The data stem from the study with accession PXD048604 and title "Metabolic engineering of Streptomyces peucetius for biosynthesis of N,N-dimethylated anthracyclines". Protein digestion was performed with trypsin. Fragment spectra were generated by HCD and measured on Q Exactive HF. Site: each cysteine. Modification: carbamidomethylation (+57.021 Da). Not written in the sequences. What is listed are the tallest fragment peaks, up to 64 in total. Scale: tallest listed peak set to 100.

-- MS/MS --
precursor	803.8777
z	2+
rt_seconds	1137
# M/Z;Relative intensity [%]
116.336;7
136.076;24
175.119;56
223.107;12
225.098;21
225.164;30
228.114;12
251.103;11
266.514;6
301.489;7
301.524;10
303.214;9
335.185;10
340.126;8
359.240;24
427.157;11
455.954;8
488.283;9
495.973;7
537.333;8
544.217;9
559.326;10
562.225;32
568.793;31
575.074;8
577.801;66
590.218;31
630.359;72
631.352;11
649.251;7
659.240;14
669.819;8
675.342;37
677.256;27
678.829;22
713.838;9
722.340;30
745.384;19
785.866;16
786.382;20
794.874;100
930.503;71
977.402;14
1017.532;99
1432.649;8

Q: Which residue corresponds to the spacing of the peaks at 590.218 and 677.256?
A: The difference is 87.038, which corresponds to serine (S), residue mass 87.032.

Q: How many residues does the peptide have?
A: Number of residues: 15.

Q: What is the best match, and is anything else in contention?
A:
  YSSDHSKGDAAELAR: very high

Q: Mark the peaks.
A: 136.076: imm(Y) | 175.119: y1 | 223.107: a2 | 225.098: internal HS | 251.103: b2 | 340.126: internal SDH | 359.240: y3 | 427.157: internal SSDH | 488.283: y4 | 559.326: y5 | 562.225: a5 | 568.793: y11-H2O++ | 577.801: y11++ | 590.218: b5 | 630.359: y6 | 659.240: b6-H2O | 669.819: y13-H2O++ | 677.256: b6 | 678.829: y13++ | 713.838: y14-NH3++ | 722.340: y14++ | 745.384: y7 | 794.874: p-H2O++ | 930.503: y9 | 977.402: b9 | 1017.532: y10 | 1432.649: b14

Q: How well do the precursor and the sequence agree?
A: The mass error is +1.6 ppm, as the calculated m/z is 803.8764.

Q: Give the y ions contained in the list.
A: y1, y3, y4, y5, y6, y7, y9, y10, y11, y13 and y14.